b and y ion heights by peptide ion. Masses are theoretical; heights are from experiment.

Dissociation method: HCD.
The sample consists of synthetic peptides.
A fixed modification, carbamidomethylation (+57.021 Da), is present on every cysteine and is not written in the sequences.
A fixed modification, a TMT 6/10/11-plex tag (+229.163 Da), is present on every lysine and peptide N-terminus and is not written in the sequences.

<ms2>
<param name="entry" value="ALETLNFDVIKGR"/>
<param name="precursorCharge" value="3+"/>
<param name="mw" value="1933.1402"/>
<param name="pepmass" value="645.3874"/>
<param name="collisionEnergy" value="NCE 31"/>
<mzs>175.119 232.140 301.207 351.745 401.279 414.291 458.793 532.327 543.334 644.382 696.414 702.482 757.466 760.935 801.551 817.477 871.509 880.522 916.578 1133.604</mzs>
<intensities>69 34 103 34 999 69 34 34 103 103 103 34 103 69 34 103 103 103 34 276</intensities>
<ann>"y1" "y2" "b1" "y4++" "y5++" "b2" "y6++" "y7++" "b3" "b4" "y10++" "y4" "b5" "y11++" "y5" "y12++" "b6" "b12++" "y6" "b8"</ann>
</ms2>

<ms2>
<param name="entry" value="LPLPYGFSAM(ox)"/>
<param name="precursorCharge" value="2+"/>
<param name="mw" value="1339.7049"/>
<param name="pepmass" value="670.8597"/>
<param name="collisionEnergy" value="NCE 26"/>
<mzs>166.053 237.090 324.122 343.254 440.307 471.191 528.212 553.391 650.444 691.276 788.328 813.507 870.529 998.465 1017.597 1104.629 1175.666</mzs>
<intensities>809 549 380 190 30 80 100 999 20 20 330 539 709 50 799 629 539</intensities>
<ann>"y1" "y2" "y3" "b1" "b2" "y4" "y5" "b3" "b4" "y6" "y7" "b5" "b6" "y9" "b7" "b8" "b9"</ann>
</ms2>

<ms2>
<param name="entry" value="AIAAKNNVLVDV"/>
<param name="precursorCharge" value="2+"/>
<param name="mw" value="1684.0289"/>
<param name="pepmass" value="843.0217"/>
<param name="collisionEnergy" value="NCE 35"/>
<mzs>233.113 301.207 414.291 485.328 514.337 556.366 571.358 620.893 677.435 726.969 784.482 913.624 1027.666 1129.678 1141.709 1200.715 1240.778 1271.752 1384.836</mzs>
<intensities>30 230 170 130 90 80 809 999 979 360 440 20 10 10 30 20 10 30 20</intensities>
<ann>"y2" "b1" "b2" "b3" "b6++" "b4" "b7++" "b8++" "b9++" "b10++" "b11++" "b5" "b6" "y8" "b7" "y9" "b8" "y10" "y11"</ann>
</ms2>

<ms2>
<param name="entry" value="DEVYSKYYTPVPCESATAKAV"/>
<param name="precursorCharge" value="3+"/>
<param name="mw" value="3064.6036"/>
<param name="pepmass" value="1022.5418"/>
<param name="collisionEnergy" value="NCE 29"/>
<mzs>345.197 474.240 546.381 573.308 583.308 590.834 617.418 631.834 672.366 718.466 729.895 736.371 753.898 780.419 789.503 804.422 823.404 852.948 876.535 902.482 1005.578 1031.024 1095.545 1122.111 1139.061 1165.608 1180.661 1225.104 1247.159 1260.622 1262.661 1296.693 1343.725 1361.214 1361.730 1458.782 1506.788 1559.830 1607.836 1803.957</mzs>
<intensities>100 100 120 120 10 140 110 430 250 120 60 40 470 30 60 929 20 100 120 999 70 20 40 10 20 60 20 10 30 10 500 30 20 20 50 160 30 40 50 40</intensities>
<ann>"b1" "b2" "y3" "b3" "y9++" "b6++" "y4" "y10++" "b7++" "y5" "y12++" "b4" "b8++" "y13++" "y6" "b9++" "b5" "b10++" "y7" "b11++" "y8" "b13++" "b14++" "y16++" "b15++" "y9" "b6" "b17++" "y18++" "b18++" "y10" "y19++" "b7" "y20++" "y11" "y12" "b8" "y13" "b9" "b11"</ann>
</ms2>